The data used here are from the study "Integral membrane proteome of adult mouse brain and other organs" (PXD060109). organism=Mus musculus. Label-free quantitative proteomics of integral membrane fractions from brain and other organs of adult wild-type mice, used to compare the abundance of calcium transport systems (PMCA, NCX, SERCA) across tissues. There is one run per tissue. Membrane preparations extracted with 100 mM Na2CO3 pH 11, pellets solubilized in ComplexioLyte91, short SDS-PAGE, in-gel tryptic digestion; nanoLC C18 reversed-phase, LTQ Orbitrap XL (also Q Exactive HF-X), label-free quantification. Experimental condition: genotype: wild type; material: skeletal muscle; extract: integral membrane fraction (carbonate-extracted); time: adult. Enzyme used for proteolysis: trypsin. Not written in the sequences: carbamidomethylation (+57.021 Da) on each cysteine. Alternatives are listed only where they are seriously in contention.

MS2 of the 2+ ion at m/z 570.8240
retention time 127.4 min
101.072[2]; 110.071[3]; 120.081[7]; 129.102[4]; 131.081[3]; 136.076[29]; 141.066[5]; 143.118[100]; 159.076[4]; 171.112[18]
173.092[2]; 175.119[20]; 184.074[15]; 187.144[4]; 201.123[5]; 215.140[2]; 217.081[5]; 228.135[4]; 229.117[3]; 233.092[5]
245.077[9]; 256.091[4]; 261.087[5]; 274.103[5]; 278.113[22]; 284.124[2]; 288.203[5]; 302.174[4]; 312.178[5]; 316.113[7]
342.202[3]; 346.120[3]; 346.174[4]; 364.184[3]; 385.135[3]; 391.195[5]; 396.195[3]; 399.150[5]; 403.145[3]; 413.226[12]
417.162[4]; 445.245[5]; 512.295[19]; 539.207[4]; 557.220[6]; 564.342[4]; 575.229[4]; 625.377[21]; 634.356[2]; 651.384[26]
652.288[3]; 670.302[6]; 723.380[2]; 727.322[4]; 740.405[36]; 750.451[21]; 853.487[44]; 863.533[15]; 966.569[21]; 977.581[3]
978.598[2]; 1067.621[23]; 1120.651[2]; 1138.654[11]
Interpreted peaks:
mz,ion
175.12,y1
288.20,y2
651.38,y5
750.45,y6
863.53,y7
977.58,y8
278.11,b2
391.20,b3
634.36,y5-NH3
261.09,b2-NH3
346.17,SYL-H2O internal
364.18,SYL internal
136.08,imm(Y)
Matches:
- YNLVSYLLR	near certain
Calculated mass: 1139.6339 Da
Bond coverage: 6 of 8
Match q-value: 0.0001
Taxon: Mus musculus
Measured neutral mass: 1139.633 Da
Looks chimeric with: GIGTDEATIIDIVTHR (3+), giving b2 171.11, b3 228.14, y2 312.18, y3 413.23, y4 512.30, y5 625.38, y6 740.41, y7 853.49, y8 966.57, y9 1067.62, y10 1138.65